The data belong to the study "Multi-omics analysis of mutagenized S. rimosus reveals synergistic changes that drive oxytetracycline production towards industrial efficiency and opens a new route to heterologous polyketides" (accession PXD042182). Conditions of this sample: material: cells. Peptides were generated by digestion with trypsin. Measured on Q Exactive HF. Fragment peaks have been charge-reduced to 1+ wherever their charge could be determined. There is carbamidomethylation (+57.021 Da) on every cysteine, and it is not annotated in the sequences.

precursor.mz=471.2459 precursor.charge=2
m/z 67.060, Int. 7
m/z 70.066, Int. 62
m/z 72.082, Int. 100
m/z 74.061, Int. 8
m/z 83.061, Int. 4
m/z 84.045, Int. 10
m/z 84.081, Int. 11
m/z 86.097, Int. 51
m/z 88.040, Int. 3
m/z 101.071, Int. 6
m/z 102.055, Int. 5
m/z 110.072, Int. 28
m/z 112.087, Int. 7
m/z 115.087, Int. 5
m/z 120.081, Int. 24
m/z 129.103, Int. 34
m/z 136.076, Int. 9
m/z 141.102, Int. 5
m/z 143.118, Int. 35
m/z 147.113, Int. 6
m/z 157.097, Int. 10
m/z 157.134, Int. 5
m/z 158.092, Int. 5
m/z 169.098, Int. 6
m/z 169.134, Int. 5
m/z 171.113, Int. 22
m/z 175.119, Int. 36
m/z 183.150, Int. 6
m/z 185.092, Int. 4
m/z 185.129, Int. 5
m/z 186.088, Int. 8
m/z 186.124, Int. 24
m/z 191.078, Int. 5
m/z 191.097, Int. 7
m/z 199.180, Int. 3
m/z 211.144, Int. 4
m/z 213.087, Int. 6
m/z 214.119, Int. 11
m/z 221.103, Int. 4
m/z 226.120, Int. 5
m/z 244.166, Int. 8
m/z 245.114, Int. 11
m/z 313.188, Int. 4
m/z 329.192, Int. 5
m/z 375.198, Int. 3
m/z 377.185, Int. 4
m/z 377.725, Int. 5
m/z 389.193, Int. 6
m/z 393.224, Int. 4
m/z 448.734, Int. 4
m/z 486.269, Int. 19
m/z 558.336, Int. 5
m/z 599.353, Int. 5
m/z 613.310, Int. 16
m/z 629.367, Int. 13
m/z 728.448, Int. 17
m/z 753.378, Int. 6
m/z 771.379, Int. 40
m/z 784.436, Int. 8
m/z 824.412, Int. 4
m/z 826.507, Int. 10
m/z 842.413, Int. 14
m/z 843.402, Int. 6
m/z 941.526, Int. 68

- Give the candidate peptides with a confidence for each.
  VAGTGYFAR
Confidence in the match: 0.99

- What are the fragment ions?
  175.119	y1
393.224	y3
613.310	y5
771.379	y7
842.413	y8
171.113	b2
158.092	y1-NH3
377.185	y7-H2O++
824.412	y8-H2O
143.118	a2
72.082	imm. V
74.061	imm. T
112.087	imm. R-NH3
120.081	imm. F
136.076	imm. Y

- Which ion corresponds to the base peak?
  The ion imm. V accounts for m/z 72.082: the immonium ion of valine.

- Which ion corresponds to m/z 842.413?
  m/z 842.413 is assigned as y8, that is, the last 8 residues (AGTGYFAR), charge 1+.

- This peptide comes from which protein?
  Peptide deformylase (def1, A0ABY3YYM1), residues 162 to 170.

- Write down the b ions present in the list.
  b2.